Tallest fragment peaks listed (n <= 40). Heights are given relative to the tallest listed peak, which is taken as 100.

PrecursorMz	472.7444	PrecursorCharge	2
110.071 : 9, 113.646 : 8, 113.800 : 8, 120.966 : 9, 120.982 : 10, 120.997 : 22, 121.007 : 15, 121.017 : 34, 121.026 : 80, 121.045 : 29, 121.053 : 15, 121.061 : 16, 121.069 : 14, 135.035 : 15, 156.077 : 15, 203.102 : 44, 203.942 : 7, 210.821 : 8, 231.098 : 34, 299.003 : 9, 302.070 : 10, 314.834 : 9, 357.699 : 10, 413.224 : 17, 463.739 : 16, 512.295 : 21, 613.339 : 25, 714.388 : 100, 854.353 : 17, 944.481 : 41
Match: TETTVTRH (very high)
Mods: none
Chemical formula: C38H65N13O15
Theoretical neutral mass: 943.4723 Da
Mass error: +2.1 ppm
Explained intensity: 50%
Source protein: HCLS1-associated protein X-1 (HAX1, O00165)
Position in protein: 236-243
Protein's organism: Homo sapiens
Stretches of unproven order: T1-E2, T6-R7
Interpreted peaks: y1+ (156.077) | y3+ (413.224) | y4+ (512.295) | y5+ (613.339) | y6+ (714.388) | y6++ (357.699) | b2+ (231.098) | a2+ (203.102) | precursor-H2O++ (463.739) | precursor+ (944.481) | immonium H (110.071)

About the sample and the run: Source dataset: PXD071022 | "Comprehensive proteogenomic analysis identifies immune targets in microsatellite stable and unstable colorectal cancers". Derived from Homo sapiens. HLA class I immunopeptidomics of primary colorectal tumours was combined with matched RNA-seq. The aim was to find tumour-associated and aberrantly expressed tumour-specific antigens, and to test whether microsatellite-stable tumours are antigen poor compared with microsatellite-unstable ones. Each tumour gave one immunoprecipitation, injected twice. Conditions of this sample: material: primary tumor tissue (large intestine); clinical group: colorectal adenocarcinoma; extract: HLA class I peptides (W6/32 immunoprecipitation). The samples were not digested with a protease. Acquisition was done on Orbitrap Ascend.